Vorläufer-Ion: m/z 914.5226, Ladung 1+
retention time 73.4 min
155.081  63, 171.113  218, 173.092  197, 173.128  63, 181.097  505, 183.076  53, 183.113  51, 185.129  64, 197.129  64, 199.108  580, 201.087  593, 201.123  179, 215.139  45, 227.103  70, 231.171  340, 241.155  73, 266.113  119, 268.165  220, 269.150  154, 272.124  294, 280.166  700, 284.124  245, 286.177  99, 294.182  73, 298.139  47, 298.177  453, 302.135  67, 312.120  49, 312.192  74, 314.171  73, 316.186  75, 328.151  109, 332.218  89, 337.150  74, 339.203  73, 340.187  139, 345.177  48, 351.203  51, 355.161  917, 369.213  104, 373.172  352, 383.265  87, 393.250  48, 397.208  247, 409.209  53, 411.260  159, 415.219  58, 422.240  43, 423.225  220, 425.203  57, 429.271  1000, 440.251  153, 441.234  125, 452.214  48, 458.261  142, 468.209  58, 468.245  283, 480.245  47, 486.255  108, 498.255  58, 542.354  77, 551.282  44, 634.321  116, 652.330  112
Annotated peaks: y2 +VI 231.171, y3 +T 332.218, y4 +P 429.271, y5 +L 542.354, b2 +AE 201.087, b3 +A 272.124, b4 +T 373.172, b5 +L 486.255, y4-H2O 411.260, b4-H2O 355.161, b5-H2O 468.245, a2 173.092, a4 345.177, a5 458.261, int ATL-H2O 268.165, int PTV-H2O 280.166, int EAT-H2O 284.124, int ATL 286.177, int TLP-H2O 294.182, int PTV 298.177, int EAT 302.135, int TLP 312.192, int EATL 415.219
Proposed peptides:
1. AEATLPTVI | 99%
PTMs: none | Theoretical neutral mass: 913.5120 Da | Precursor error: +3.6 ppm | Share of listed intensity explained: 59% | Bond coverage: 6 of 8 | Source protein: GPI ethanolamine phosphate transferase 3, catalytic subunit (PIGO, Q8TEQ8) | Measured neutral mass: 913.515 Da

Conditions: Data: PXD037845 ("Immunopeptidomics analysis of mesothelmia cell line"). Species sampled: Homo sapiens. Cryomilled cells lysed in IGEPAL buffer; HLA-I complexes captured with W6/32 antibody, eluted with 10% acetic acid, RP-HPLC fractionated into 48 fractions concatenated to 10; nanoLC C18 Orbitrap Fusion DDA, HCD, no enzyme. Proteolytic digestion was not part of the sample preparation. Run on Orbitrap Fusion.